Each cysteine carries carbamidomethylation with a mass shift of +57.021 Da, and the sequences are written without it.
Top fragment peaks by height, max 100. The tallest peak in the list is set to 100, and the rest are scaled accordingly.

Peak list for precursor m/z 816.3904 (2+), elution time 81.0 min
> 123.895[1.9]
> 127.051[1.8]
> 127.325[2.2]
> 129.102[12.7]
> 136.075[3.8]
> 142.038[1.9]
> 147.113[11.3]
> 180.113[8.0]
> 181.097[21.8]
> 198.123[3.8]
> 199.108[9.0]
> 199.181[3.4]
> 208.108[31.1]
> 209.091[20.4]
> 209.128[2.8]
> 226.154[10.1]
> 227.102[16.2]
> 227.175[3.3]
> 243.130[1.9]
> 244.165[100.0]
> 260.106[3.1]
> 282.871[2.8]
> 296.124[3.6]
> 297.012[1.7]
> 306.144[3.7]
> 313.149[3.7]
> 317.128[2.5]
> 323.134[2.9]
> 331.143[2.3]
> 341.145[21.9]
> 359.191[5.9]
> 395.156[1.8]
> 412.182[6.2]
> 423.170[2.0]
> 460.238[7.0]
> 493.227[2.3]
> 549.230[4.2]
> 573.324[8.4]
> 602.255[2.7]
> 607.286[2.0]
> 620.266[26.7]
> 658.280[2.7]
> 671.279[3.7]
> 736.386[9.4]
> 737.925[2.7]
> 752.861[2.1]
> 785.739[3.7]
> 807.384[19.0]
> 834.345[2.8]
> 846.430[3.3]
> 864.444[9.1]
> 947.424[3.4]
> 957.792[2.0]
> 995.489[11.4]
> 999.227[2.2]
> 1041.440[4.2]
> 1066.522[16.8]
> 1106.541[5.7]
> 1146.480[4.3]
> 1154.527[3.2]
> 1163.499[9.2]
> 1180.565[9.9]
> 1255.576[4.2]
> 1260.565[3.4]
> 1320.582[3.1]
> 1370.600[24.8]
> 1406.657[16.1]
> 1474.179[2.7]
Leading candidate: QPPENAMQYLTDPK (99%)
Chemical formula: C71H110N18O24S
Calculated monoisotopic mass: 1630.7661 Da
Mass error: +0.1 ppm
Share of listed intensity explained: 79%
Protein: E1 ubiquitin-activating enzyme (uba1, A0A671UQN0)
Organism: Sparus aurata
Observed mass: 1630.766 Da
Marked peaks:
129.102  y1-H2O
136.075  imm Y
147.113  y1
198.123  a2
199.108  int. PE-CO
208.108  b2-H2O
209.091  b2-NH3
226.154  y2-H2O
227.102  int. PE
244.165  y2
260.106  int. MQ
306.144  b3-NH3
317.128  int. NAM
323.134  int. PEN-H2O
331.143  int. AMQ
341.145  int. PEN
359.191  y3
412.182  int. PENA
423.170  int. MQY
460.238  y4
493.227  int. YLTD
549.230  b5-NH3
573.324  y5
620.266  b6-NH3
671.279  int. PENAMQ
736.386  y6
807.384  precursor-H2O++
846.430  y7-H2O
864.444  y7
995.489  y8
1041.440  b9-H2O
1066.522  y9
1154.527  b10-H2O
1180.565  y10
1255.576  b11-H2O
1370.600  b12-H2O
1406.657  y12

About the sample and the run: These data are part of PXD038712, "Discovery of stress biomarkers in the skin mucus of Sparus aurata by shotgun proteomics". The sample was taken from Sparus aurata. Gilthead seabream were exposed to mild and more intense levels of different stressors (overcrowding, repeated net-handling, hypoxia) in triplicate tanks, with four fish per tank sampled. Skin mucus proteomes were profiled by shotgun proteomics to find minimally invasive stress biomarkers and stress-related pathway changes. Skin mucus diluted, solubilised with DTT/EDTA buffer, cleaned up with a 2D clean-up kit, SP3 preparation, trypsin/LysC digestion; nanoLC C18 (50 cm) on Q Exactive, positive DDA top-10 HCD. Sample details: material: skin mucus; treatment: hypoxia. Protein cleavage by trypsin. The measurements were made on Q Exactive.